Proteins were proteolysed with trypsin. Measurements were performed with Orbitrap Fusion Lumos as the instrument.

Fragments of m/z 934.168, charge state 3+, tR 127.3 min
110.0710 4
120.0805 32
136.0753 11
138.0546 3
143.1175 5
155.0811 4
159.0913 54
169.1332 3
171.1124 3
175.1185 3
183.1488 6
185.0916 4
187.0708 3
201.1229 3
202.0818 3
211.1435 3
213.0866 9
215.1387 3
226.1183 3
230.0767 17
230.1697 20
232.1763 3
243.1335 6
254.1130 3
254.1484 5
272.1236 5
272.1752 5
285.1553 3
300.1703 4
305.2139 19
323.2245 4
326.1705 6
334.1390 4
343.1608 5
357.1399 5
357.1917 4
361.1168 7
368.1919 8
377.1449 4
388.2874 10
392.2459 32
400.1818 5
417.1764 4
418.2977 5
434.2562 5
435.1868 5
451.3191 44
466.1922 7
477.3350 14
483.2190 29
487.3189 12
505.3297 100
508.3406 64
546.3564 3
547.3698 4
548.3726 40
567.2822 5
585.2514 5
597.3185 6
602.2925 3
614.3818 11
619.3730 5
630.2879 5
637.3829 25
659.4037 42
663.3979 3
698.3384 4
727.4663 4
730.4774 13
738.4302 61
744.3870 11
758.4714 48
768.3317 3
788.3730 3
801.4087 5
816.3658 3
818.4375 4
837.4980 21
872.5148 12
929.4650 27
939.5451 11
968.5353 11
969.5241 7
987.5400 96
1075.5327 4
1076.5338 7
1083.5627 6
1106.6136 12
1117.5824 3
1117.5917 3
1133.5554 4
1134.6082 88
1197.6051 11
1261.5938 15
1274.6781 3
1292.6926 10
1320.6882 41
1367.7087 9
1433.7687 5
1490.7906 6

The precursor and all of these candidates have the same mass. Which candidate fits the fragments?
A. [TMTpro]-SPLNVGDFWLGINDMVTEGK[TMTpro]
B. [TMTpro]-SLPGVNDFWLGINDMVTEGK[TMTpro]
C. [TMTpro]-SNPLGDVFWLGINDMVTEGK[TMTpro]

B = [TMTpro]-SLPGVNDFWLGINDMVTEGK[TMTpro].

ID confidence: high, 99%
Fragment assignments:
  120.0805 imm F
  143.1175 int LG-CO
  155.0811 int PG
  159.0913 imm W
  171.1124 int LG
  183.1488 int LP-CO
  187.0708 int EG
  201.1229 int VT
  202.0818 int ND-CO
  211.1435 int LP
  230.0767 int ND
  254.1484 int PGV
  272.1752 int WL-CO
  285.1553 int GIN
  300.1703 int WL
  305.2139 whole tag
  343.1608 int IND
  357.1917 int WLG
  361.1168 int NDM
  368.1919 int PGVN
  377.1449 int NDF
  392.2459 b(1)
  400.1818 int GIND
  451.3191 y(1)
  477.3350 a(2)
  483.2190 int PGVND
  487.3189 b(2)-H2O
  505.3297 b(2)
  508.3406 y(2)
  619.3730 y(3)-H2O
  630.2879 int PGVNDF
  637.3829 y(3)
  659.4037 b(4)
  730.4774 a(5)
  738.4302 y(4)
  758.4714 b(5)
  837.4980 y(5)
  872.5148 b(6)
  968.5353 y(6)
  969.5241 b(7)-H2O
  987.5400 b(7)
  1083.5627 y(7)
  1106.6136 a(8)
  1117.5824 b(8)-NH3
  1134.6082 b(8)
  1197.6051 y(8)
  1292.6926 y(9)-H2O
  1320.6882 b(9)
  1367.7087 y(10)
  1433.7687 b(10)
  1490.7906 b(11)